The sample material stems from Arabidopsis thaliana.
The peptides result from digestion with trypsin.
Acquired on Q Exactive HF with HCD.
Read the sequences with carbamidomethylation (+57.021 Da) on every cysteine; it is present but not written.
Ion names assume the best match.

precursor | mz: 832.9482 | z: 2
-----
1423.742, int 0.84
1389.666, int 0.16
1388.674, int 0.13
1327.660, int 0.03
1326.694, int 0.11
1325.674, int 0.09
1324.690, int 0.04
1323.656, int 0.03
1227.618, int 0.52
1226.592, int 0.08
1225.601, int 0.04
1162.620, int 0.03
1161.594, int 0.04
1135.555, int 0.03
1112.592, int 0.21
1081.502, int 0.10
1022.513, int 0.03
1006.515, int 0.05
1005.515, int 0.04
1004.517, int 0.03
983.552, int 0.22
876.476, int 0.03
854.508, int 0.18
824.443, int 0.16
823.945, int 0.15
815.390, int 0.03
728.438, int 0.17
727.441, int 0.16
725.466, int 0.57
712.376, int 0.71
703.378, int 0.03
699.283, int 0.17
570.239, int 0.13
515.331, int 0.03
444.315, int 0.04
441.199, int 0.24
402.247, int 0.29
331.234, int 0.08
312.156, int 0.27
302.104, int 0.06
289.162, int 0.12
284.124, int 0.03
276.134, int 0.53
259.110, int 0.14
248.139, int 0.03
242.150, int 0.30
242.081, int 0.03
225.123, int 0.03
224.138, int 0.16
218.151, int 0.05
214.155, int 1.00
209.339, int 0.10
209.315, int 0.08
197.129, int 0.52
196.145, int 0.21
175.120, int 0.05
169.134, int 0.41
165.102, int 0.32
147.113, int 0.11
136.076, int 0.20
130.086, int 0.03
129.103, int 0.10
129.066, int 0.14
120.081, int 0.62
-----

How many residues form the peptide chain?
14 residues.

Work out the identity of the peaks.
175.12 y1 +R; 289.16 y2 +N; 402.25 y3 +L; 515.33 y4 +I; 725.47 y6 +PL; 854.51 y7 +E; 983.55 y8 +E; 1112.59 y9 +E; 1227.62 y10 +D; 1326.69 y11 +V; 1423.74 y12 +P; 712.38 y12++; 242.15 b2 +QI; 224.14 b2-H2O; 225.12 b2-NH3; 214.16 a2; 823.95 prec-H2O++; 169.13 int PV-CO; 197.13 int PV; 312.16 int PVD; 441.20 int PVDE; 570.24 int PVDEE; 699.28 int PVDEEE; 824.44 prec-H2O++ isotope

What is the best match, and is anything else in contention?
QIPVDEEEPLILNR - 99%

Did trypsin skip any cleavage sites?
None were missed.

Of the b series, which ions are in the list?
b2.

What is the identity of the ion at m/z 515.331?
You are looking at y4 at m/z 515.331, which corresponds to the last 4 residues (ILNR), charge 1+.